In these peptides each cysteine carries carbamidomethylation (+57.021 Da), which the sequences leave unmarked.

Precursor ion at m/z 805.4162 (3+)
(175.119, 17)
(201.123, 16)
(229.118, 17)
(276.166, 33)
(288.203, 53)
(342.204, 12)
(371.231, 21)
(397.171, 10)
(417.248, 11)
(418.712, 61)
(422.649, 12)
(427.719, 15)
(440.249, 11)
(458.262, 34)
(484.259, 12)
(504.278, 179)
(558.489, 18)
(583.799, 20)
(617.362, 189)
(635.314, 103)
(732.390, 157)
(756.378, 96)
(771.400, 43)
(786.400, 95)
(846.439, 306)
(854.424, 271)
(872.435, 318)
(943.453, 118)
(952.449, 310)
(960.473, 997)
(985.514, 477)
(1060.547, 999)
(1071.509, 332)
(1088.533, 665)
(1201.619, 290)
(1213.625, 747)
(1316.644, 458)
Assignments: 175.119 = y1, 201.123 = int(IS), 229.118 = int(LD), 288.203 = y2, 342.204 = int(LLD), 371.231 = b3, 417.248 = y3, 427.719 = b8-H2O^2, 440.249 = b4-H2O, 458.262 = b4, 484.259 = b9-H2O^2, 504.278 = y4, 617.362 = y5, 732.390 = y6, 846.439 = y7, 854.424 = b8-H2O, 872.435 = b8, 943.453 = y8-NH3, 960.473 = y8, 985.514 = b9, 1071.509 = y9-NH3, 1088.533 = y9, 1201.619 = y10, 1213.625 = b11, 1316.644 = y11
Top hit: KEISPDTTLLDLQNNDISELR (firm)
Chemical formula: C102H172N28O39
Theoretical neutral mass: 2413.2336 Da
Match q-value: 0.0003
Protein match: Biglycan (BGN, P21810)
Species: Homo sapiens
Termini: one end was not made by the enzyme

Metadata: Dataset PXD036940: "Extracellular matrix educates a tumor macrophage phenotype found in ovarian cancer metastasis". Organism of origin: Homo sapiens. The sample: clinical group: ovarian cancer metastasis; extract: ECM enrichment, urea solubilization, trypsin digest. enzyme=trypsin. Instrument = Q Exactive.